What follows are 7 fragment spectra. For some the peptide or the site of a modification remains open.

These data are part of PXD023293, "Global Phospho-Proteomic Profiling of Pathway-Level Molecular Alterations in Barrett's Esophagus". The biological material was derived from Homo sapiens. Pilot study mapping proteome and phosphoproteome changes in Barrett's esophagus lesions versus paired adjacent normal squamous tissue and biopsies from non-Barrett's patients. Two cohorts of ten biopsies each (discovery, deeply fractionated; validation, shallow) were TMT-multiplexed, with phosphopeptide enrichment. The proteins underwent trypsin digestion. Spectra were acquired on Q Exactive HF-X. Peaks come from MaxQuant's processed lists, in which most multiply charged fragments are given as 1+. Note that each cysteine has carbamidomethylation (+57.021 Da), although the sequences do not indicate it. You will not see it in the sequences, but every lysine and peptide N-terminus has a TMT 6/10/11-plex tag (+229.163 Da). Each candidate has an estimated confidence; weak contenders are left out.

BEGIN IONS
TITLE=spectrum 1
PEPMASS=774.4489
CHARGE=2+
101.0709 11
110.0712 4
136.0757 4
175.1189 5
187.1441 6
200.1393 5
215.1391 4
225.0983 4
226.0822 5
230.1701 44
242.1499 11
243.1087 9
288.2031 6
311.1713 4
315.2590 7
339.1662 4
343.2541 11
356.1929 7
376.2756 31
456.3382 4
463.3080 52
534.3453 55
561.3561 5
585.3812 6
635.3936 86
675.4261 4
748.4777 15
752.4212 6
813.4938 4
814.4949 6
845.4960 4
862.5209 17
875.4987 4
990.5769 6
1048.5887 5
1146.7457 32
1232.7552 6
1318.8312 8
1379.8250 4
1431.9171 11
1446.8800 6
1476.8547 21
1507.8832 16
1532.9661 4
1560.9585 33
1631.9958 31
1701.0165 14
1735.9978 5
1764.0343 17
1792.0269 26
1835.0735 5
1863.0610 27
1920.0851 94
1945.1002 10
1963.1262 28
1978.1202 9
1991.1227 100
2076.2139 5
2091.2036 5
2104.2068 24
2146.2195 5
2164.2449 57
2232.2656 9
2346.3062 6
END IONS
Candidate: unidentified

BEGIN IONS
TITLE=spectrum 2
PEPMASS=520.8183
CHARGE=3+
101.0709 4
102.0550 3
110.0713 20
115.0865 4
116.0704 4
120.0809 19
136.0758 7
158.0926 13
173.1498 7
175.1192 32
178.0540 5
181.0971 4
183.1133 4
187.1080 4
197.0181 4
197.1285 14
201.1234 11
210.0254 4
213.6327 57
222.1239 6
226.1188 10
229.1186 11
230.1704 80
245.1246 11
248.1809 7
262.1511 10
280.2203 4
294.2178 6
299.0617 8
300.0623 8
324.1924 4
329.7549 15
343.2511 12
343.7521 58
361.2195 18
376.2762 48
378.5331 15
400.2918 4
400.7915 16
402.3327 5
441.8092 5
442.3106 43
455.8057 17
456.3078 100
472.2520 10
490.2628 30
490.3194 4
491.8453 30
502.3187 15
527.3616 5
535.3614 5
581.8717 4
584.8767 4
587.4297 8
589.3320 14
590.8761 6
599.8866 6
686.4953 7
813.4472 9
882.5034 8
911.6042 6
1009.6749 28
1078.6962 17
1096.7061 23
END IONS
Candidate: unidentified

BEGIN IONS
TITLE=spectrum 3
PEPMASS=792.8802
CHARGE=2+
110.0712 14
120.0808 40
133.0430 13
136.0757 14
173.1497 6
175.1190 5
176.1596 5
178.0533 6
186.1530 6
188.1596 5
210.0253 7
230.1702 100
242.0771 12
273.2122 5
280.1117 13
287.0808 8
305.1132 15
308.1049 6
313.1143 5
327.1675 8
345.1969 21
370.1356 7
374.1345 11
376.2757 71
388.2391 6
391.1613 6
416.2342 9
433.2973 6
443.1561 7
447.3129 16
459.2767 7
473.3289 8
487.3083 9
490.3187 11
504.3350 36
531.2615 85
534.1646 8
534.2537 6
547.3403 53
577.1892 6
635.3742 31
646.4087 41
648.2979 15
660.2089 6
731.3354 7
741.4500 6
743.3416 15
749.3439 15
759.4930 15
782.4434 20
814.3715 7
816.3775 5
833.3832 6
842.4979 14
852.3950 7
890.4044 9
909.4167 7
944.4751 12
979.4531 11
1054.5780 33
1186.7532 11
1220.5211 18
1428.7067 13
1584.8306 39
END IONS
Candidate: no confident match

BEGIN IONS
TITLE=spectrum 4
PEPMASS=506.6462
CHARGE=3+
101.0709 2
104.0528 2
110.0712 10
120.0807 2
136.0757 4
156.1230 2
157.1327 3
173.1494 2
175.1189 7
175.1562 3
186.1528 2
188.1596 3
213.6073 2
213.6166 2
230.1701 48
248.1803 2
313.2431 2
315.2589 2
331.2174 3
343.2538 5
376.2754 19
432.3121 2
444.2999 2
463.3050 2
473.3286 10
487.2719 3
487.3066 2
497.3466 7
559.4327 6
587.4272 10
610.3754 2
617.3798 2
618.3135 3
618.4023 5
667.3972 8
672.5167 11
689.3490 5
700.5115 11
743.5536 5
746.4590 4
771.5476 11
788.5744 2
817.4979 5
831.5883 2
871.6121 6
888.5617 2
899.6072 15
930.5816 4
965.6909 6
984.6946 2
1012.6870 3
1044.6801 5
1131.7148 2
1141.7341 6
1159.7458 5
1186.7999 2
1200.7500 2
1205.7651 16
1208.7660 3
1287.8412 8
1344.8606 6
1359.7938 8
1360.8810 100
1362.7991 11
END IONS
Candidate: EQMAIALKR - long shot
Assignments: tag ion (230.1701), y1 (175.1189), b4 (689.3490), a1 (331.2174), b2 (487.2719), b3 (618.3135), immonium M (104.0528), immonium Q (101.0709)

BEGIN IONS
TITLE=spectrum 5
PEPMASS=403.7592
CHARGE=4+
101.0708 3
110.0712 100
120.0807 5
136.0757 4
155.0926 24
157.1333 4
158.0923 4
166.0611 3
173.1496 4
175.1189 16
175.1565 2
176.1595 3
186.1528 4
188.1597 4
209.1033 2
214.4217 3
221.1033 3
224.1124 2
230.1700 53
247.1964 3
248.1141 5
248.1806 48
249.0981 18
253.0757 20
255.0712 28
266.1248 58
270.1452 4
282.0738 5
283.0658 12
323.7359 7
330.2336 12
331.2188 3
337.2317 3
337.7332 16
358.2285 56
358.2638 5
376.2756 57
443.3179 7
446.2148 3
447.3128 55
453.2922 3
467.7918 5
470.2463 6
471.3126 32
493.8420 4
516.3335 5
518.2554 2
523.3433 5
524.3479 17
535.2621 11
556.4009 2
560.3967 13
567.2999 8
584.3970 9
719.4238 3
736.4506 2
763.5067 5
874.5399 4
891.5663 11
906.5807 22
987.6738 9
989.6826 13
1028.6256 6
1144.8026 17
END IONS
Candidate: unidentified

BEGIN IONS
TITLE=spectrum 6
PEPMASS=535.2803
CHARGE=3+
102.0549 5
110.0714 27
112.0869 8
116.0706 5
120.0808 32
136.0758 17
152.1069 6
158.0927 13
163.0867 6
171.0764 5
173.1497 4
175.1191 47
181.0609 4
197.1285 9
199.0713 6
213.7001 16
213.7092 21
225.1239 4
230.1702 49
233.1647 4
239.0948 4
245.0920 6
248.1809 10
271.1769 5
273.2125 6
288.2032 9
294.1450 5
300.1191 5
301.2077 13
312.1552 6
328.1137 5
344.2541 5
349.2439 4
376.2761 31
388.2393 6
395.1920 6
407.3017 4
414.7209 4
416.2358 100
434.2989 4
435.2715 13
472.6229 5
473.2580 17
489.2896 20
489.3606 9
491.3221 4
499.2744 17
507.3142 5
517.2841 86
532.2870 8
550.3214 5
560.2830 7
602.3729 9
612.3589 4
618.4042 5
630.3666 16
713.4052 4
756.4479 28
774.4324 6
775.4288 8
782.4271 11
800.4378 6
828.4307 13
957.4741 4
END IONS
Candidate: unassigned

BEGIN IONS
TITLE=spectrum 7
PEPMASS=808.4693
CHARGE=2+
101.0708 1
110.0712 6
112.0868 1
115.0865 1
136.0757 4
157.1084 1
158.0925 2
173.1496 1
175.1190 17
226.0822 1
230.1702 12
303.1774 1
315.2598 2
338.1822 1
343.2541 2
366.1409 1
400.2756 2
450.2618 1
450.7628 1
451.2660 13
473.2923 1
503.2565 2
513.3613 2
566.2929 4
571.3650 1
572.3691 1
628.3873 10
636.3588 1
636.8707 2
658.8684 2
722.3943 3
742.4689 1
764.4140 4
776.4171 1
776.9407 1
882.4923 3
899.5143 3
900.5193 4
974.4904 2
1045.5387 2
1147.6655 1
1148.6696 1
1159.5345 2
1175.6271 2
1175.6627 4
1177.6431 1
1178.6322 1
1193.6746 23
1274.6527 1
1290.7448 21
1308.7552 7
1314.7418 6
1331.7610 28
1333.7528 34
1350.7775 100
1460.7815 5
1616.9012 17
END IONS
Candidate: unknown